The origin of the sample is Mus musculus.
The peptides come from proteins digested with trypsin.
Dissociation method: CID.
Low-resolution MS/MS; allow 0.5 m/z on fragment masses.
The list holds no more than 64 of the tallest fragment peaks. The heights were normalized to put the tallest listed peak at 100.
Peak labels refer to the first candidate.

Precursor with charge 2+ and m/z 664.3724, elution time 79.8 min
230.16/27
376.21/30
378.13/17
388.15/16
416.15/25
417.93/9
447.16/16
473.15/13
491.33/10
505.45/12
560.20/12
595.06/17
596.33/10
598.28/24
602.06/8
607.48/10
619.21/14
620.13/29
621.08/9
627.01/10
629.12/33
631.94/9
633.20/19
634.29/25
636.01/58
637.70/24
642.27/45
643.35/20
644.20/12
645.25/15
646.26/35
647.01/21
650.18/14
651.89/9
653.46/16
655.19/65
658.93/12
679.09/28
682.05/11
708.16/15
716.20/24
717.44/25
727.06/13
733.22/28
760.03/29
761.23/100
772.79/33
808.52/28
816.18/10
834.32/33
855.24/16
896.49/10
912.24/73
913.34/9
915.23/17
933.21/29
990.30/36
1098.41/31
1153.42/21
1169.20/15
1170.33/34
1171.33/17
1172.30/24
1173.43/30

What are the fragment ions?
| m/z | ion |
|---|---|
| 595.06 | y5 |
| 708.16 | y6 |
| 855.24 | y7 |
| 912.24 | y8 |
| 416.15 | b1 |
| 473.15 | b2 |
| 620.13 | b3 |
| 733.22 | b4 |
| 834.32 | b5 |
| 933.21 | b6 |
| 990.30 | b7 |
| 1153.42 | b8 |
| 602.06 | b3-H2O |
| 816.18 | b5-H2O |
| 388.15 | a1 |
| 655.19 | prec-H2O++ |
| 621.08 | b3 13C |
| 913.34 | y8 13C |

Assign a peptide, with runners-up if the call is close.
[+229.1629]-WGFITVGYR (0.99)

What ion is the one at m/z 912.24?
The peak at m/z 912.24 comes from y8, that is, the last 8 residues (GFITVGYR), charge 1+.

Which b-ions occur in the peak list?
b1, b2, b3, b4, b5, b6, b7 and b8.